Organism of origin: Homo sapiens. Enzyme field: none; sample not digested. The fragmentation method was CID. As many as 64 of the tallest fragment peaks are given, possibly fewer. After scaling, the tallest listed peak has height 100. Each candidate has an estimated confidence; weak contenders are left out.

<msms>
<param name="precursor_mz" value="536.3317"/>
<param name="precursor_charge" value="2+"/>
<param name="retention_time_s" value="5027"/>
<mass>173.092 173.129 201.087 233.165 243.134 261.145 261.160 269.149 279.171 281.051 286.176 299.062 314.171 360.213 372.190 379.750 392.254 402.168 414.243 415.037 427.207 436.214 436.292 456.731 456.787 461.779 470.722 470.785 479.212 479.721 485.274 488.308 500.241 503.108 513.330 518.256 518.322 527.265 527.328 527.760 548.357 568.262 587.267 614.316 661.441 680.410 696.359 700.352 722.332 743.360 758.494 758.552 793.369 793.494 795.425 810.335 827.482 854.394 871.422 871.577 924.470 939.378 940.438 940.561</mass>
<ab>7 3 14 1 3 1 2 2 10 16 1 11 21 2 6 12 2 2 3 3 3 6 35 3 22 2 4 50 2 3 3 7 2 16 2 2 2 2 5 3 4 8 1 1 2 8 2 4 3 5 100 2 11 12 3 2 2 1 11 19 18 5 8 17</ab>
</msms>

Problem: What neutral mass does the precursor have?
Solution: The neutral mass is 1070.649 Da, from (m/z − 1.00728) × 2.

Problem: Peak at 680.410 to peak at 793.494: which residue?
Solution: For a gap of 113.084, the match is leucine or isoleucine (L/I), with residue mass 113.084.

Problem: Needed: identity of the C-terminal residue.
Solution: Residue: leucine or isoleucine (L/I).

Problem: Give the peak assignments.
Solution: 279.171 y2; 392.254 y3; 548.357 y4; 661.441 y5; 758.494 y6; 379.750 y6^2+; 871.577 y7; 436.292 y7^2+; 201.087 b2; 314.171 b3; 680.410 b6; 793.494 b7; 940.561 b8; 470.785 b8^2+; 261.160 y2-H2O; 461.779 b8-H2O^2+; 173.092 a2; 286.176 a3; 527.328 parent-H2O^2+; 243.134 int(EL)

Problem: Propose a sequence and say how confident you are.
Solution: AELPLRLFL
Match confidence: 0.99
Competing matches: none found

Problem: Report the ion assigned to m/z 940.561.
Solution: The ion b8 accounts for m/z 940.561: the first 8 residues (AELPLRLF), charge 1+.

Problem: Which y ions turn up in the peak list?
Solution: y2, y3, y4, y5, y6 and y7.

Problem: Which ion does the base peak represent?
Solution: The ion y6 gives the peak at m/z 758.494; it corresponds to the last 6 residues (PLRLFL), charge 1+.

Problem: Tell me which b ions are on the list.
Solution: b2, b3, b6, b7 and b8.